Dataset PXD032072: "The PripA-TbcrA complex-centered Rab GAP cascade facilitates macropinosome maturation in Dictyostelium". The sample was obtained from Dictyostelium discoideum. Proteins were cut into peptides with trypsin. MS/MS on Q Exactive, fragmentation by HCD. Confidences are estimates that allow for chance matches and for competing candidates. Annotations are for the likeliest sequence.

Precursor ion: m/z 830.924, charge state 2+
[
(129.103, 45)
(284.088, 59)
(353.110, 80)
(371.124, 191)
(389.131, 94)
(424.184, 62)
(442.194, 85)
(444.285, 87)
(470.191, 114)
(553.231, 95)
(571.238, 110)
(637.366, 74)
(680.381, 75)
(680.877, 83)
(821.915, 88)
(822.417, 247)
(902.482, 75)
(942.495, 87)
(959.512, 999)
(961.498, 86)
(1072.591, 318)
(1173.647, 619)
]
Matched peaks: 444.285 = y4, 902.482 = y7 +QC(cam)R(me), 959.512 = y8 +G, 1072.591 = y9 +I, 1173.647 = y10 +T, 680.381 = y12²⁺ +SV, 389.131 = b4, 129.103 = y1-H2O, 942.495 = y8-NH3, 284.088 = b3-H2O, 371.124 = b4-H2O, 470.191 = b5-H2O, 571.238 = b6-H2O, 821.915 = precursor-H2O²⁺, 822.417 = precursor-NH3²⁺, 680.877 = y12²⁺ 13C
Proposed peptides:
1. EGDSVTIGQC(cam)R(me)PLSK (85%)
2. another sequence or form (15%)
Molecular formula: C68H117N21O25S | Monoisotopic mass: 1659.8250 Da | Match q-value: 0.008 | Species: Dictyostelium discoideum | Order taken from the database: E1-D3, Q9-R11, P12-K15